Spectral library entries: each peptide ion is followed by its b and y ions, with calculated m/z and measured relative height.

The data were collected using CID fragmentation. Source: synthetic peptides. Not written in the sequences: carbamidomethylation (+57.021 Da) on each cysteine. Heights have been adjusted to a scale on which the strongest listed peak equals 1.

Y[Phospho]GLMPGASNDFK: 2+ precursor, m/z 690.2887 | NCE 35
294.181   0.03 "y2"
301.058   0.03 "b2"
414.142   0.49 "b3"
418.201   0.02 "y8^2"
483.721   0.02 "y9^2"
523.251   0.01 "y4"
540.263   0.02 "y10^2"
545.183   0.24 "b4"
568.774   0.01 "y11^2"
610.283   0.05 "y5"
642.236   0.04 "b5"
681.320   0.40 "y6"
738.342   0.02 "y7"
770.294   0.03 "b7"
835.394   1.00 "y8"
857.326   0.01 "b8"
966.435   0.08 "y9"
1086.396   0.04 "b10"
1233.465   0.03 "b11"

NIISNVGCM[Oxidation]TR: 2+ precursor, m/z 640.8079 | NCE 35
228.134   0.21 "b2"
276.167   0.05 "y2"
341.218   0.31 "b3"
423.202   0.09 "y3"
427.186   0.01 "y7^2"
428.250   0.08 "b4"
470.702   0.01 "y8^2"
527.244   0.61 "y9^2"
542.293   0.05 "b5"
583.233   0.26 "y4"
698.383   0.05 "b7"
739.323   0.21 "y6"
853.365   0.27 "y7"
858.414   0.02 "b8"
940.398   1.00 "y8"
1005.449   0.06 "b9"
1053.482   0.74 "y9"
1106.497   0.10 "b10"

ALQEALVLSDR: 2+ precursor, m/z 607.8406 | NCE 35
175.119   0.03 "y1"
185.128   0.02 "b2"
290.146   0.24 "y2"
313.187   0.06 "b3"
377.178   1.00 "y3"
442.230   0.09 "b4"
490.262   0.93 "y4"
513.267   0.26 "b5"
515.780   0.58 "y9^2"
572.322   0.05 "y10^2"
589.330   0.66 "y5"
626.351   0.40 "b6"
702.414   0.50 "y6"
725.419   0.67 "b7"
773.452   0.23 "y7"
838.503   0.76 "b8"
902.494   0.28 "y8"
925.535   0.28 "b9"
1030.553   0.10 "y9"
1040.562   0.03 "b10"

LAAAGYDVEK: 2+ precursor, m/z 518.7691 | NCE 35
147.113   0.02 "y1"
185.128   0.28 "b2"
256.166   0.26 "b3"
276.155   0.05 "y2"
327.203   0.24 "b4"
355.671   0.05 "y6^2"
375.224   0.04 "y3"
384.224   0.06 "b5"
391.190   0.03 "y7^2"
426.709   0.49 "y8^2"
462.227   0.65 "y9^2"
490.251   0.49 "y4"
547.287   0.05 "b6"
653.314   0.15 "y5"
662.314   0.05 "b7"
710.336   0.63 "y6"
761.383   0.07 "b8"
781.373   0.37 "y7"
852.410   1.00 "y8"
890.425   0.13 "b9"
923.447   0.13 "y9"

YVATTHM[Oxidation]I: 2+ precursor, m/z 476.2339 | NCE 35
263.139   0.38 "b2"
334.176   0.07 "b3"
345.168   0.01 "y6^2"
410.687   0.04 "b7^2"
416.196   0.02 "y3"
435.224   0.03 "b4"
517.244   0.06 "y4"
618.292   0.12 "y5"
673.330   0.01 "b6"
689.329   1.00 "y6"
788.397   0.01 "y7"

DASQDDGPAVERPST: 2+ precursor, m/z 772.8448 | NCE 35
274.103   0.01 "b3"
304.150   0.14 "y3"
402.162   0.03 "b4"
428.730   0.02 "y8^2"
457.241   0.01 "y9^2"
460.251   0.53 "y4"
517.189   0.07 "b5"
572.267   0.02 "y11^2"
589.294   1.00 "y5"
621.273   0.05 "b12^2"
632.216   0.11 "b6"
636.297   0.35 "y12^2"
669.800   0.04 "b13^2"
679.813   0.37 "y13^2"
688.362   0.42 "y6"
689.237   0.17 "b7"
713.316   0.23 "b14^2"
715.331   0.03 "y14^2"
759.400   0.02 "y7"
856.452   0.23 "y8"
857.327   0.23 "b9"
913.474   0.33 "y9"
956.396   0.47 "b10"
1028.501   0.18 "y10"
1085.438   0.33 "b11"
1143.528   0.17 "y11"
1241.539   0.44 "b12"